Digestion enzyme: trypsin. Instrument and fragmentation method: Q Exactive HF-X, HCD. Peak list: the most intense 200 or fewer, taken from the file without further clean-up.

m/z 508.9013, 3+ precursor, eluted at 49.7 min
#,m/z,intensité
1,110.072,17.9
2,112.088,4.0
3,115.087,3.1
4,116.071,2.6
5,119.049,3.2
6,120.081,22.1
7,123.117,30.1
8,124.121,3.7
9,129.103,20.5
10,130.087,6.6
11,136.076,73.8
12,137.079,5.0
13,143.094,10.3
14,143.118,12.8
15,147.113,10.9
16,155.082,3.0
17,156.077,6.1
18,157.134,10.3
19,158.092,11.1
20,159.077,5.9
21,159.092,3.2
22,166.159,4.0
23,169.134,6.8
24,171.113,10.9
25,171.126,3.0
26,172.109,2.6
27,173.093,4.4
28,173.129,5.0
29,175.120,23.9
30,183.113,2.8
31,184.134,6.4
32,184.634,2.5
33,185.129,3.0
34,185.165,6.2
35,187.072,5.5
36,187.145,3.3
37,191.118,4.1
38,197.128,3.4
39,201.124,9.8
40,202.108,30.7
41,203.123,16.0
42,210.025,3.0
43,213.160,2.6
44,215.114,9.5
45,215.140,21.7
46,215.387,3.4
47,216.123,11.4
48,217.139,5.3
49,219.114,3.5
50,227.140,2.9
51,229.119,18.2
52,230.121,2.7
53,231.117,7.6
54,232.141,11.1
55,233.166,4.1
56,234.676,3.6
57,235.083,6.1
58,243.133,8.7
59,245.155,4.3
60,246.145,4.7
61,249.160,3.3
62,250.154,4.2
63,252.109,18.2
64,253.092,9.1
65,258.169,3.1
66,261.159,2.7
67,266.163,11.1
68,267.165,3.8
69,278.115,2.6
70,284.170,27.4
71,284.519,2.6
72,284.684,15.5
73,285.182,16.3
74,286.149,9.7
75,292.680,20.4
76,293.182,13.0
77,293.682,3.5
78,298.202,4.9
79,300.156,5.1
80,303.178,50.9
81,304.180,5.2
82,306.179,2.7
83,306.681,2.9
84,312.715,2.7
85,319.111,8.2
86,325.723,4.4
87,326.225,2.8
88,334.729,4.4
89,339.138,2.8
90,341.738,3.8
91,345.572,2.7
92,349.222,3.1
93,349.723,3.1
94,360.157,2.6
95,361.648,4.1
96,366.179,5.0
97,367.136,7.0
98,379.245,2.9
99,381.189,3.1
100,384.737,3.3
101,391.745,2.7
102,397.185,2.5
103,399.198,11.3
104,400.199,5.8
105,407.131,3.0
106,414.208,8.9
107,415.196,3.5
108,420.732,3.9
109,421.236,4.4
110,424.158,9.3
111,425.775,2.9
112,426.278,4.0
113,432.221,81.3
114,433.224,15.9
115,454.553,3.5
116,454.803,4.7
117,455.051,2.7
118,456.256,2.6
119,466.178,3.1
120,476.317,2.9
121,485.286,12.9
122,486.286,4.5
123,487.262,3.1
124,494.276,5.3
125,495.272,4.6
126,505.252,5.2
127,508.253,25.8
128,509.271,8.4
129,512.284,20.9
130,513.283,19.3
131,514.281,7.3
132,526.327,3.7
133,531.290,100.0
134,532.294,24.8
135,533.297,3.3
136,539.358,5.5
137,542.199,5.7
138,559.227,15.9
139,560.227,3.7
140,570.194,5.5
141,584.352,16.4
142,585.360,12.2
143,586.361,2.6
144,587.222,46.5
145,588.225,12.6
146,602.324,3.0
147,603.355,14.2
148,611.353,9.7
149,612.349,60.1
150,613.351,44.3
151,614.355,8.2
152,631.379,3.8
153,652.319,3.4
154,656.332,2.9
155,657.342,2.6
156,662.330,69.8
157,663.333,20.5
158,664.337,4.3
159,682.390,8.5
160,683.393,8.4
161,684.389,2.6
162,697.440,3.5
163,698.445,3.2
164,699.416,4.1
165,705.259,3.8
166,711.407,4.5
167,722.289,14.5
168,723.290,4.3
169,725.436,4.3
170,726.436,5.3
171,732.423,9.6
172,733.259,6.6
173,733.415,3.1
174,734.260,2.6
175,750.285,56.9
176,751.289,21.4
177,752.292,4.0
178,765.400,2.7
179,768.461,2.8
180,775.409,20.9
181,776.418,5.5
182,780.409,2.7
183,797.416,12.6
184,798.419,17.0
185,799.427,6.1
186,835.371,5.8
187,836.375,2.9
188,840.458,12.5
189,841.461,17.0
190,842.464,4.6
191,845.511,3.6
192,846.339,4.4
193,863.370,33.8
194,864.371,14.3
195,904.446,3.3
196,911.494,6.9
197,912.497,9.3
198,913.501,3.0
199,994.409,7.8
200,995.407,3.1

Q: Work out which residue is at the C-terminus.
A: R = arginine.

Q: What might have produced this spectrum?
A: NHDGYYLMVEAGR
Match confidence: secure, 99%
Could also be: none in contention

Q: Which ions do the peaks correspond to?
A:
531.29	y5
432.22	y4
136.08	immonium Y
662.33	y6
750.29	b6
303.18	y3
587.22	b5
863.37	b7
532.29	y5+i
175.12	y1
751.29	b6+i
775.41	y7
663.33	y6+i
229.12	int. VE
252.11	b2
110.07	immonium H
203.12	int. MV-28
433.22	y4+i
559.23	a5
722.29	a6
864.37	b7+i
588.23	b5+i
232.14	y2
158.09	y1-17
201.12	int. VE-28
286.15	y3-17
215.11	y2-17
424.16	b4
253.09	int. HD
414.21	y4-18
994.41	b8
231.12	int. MV
367.14	b3
733.26	b6-17
235.08	b2-17
835.37	a7
776.42	y7+i
570.19	b5-17
304.18	y3+i
300.16	int. VEA
137.08	immonium Y+i
846.34	b7-17
723.29	a6+i
664.34	y6+2i
752.29	b6+2i
112.09	immonium R-17
560.23	a5+i
415.20	y4-17
533.30	y5+2i
995.41	b8+i
407.13	b4-17
836.38	a7+i
339.14	a3
230.12	int. VE+i
360.16	int. MVE
734.26	b6-17+i
Likely interfering peptide: AIRDGVIDAVIDHK/3 at m/z 507.95, with y1 147.11, b2 185.13, y2 284.17, y3 399.20, b4 456.26, y4 512.28, y5 611.35, b6 612.35, y6 682.39, b7 725.44, y7 797.42, b8 840.46, b9 911.49